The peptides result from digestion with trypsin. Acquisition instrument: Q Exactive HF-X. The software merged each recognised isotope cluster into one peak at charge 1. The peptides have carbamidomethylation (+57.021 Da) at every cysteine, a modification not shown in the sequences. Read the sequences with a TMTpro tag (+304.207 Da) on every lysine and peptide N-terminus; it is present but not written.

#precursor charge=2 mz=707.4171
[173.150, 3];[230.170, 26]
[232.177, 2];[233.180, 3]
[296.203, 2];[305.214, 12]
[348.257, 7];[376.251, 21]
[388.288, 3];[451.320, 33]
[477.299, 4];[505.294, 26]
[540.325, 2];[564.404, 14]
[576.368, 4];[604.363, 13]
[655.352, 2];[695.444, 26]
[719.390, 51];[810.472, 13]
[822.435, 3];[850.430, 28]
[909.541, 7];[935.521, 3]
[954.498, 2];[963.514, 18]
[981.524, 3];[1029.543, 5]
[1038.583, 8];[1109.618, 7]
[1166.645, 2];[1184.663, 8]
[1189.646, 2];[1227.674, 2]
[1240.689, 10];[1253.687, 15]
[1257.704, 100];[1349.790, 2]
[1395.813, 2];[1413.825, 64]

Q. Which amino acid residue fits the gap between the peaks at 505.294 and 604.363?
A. With a residue mass of 99.068, valine (V) matches the gap of 99.069.

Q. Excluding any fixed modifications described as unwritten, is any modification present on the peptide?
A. The answer is no.

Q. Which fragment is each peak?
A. 451.320 is y1 +K; 564.404 is y2 +L; 695.444 is y3 +M; 810.472 is y4 +D; 909.541 is y5 +V; 1038.583 is y6 +E; 376.251 is b1 +A; 505.294 is b2 +E; 604.363 is b3 +V; 719.390 is b4 +D; 850.430 is b5 +M; 963.514 is b6 +L; 348.257 is a1; 477.299 is a2; 576.368 is a3; 822.435 is a5; 935.521 is a6; 1413.825 is precursor; 305.214 is intact tag

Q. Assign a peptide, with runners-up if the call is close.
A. AEVDMLK
Assignment confidence: 99%

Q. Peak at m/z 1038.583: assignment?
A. m/z 1038.583 corresponds to y6, i.e. the last 6 residues (EVDMLK), charge 1+.

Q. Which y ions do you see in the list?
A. y1, y2, y3, y4, y5 and y6.

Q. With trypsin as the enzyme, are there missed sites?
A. There are none.

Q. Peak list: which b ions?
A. b1, b2, b3, b4, b5 and b6.